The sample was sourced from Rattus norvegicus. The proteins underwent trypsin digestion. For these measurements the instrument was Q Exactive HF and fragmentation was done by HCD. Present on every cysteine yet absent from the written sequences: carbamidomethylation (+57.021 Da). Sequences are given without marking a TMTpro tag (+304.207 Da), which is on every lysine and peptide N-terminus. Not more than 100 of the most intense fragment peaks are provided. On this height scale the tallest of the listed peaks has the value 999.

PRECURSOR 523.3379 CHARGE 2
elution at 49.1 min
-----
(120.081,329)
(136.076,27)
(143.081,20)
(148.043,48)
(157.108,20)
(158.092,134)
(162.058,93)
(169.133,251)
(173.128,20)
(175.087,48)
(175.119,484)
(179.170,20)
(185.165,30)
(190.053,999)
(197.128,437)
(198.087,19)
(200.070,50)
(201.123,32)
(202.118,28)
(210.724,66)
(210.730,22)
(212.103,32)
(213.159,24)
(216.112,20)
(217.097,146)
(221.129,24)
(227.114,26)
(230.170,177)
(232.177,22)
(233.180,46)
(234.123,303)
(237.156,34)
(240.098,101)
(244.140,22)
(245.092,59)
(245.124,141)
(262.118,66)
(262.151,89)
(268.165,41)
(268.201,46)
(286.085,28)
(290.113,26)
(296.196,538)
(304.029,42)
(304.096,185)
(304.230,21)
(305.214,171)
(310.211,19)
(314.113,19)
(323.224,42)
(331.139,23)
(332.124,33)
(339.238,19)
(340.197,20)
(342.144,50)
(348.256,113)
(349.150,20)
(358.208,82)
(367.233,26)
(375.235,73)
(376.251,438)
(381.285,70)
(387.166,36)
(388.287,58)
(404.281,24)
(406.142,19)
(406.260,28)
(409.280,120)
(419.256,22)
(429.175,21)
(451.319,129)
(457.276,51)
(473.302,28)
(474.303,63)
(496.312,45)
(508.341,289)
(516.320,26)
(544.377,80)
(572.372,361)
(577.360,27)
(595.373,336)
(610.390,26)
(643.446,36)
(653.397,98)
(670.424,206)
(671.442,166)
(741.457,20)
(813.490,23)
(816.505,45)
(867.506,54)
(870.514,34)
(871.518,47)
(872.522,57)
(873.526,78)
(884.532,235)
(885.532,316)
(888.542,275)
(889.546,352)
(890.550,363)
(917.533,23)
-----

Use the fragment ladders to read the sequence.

Precursor neutral mass is 1044.661 Da (m/z 523.3379, charge state 2+).

Series: y; read from: C-terminus; start: water plus a proton (19.018):
y1 175.119: +156.101 = R
y2 262.151: +87.032 = S
y3 375.235: +113.084 = L/I
y4 474.303: +99.068 = V
y6 670.424: +196.121 = a mass that would fit P + V
Taking the last y ion from MH+ leaves 375.24 = A with the terminal +304.21

For the b series, read from the N-terminus and start from a proton (1.007):
b1 376.251: +375.244 = A with the terminal +304.21
b2 473.302: +97.051 = P
b3 572.372: +99.070 = V
b4 671.442: +99.070 = V
From the last b ion to the whole peptide (MH+, less water): 356.22 = residues left unassigned

Matched peptide: APVVLSR. Calculated mass: 1044.662 Da. These steps cannot tell L from I.

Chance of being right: 0.99
Identified fragments: 157.11 [y1-H2O], 158.09 [y1-NH3], 175.12 [y1], 244.14 [y2-H2O], 245.12 [y2-NH3], 262.15 [y2], 296.20 [internal PVV], 305.21 [whole tag], 348.26 [a1], 358.21 [y3-NH3], 375.24 [y3], 376.25 [b1], 409.28 [internal PVVL], 457.28 [y4-NH3], 473.30 [b2], 474.30 [y4], 496.31 [internal PVVLS], 544.38 [a3], 572.37 [b3], 643.45 [a4], 653.40 [y6-NH3], 670.42 [y6], 671.44 [b4]